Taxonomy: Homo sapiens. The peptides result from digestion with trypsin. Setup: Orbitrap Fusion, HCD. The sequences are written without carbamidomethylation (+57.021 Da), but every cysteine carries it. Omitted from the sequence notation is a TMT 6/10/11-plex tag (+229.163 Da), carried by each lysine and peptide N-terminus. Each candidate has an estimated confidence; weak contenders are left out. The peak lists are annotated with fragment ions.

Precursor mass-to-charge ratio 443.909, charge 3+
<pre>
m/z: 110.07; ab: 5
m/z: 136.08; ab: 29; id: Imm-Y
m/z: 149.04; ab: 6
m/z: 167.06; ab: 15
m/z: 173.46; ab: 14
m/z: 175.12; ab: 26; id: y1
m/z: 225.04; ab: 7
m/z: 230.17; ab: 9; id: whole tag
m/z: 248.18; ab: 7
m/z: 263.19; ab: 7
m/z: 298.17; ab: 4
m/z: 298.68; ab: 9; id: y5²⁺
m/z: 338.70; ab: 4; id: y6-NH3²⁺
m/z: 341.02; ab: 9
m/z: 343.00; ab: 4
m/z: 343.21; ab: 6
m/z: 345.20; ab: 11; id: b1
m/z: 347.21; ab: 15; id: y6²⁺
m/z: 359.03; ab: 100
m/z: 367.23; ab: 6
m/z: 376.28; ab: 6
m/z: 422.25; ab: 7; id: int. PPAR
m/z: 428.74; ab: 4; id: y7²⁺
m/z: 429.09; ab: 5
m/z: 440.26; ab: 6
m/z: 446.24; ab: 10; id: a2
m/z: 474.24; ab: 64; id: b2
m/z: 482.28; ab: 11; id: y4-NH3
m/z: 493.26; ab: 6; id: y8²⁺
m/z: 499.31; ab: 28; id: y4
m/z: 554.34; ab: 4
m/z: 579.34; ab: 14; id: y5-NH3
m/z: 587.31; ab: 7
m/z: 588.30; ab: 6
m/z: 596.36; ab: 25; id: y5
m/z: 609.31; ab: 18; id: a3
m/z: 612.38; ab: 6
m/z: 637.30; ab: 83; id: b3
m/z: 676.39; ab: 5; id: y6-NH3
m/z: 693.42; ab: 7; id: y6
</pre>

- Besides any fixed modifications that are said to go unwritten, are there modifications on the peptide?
  No, none to report.

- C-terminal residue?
  R (arginine).

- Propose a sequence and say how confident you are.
    DEYPPPARR, very high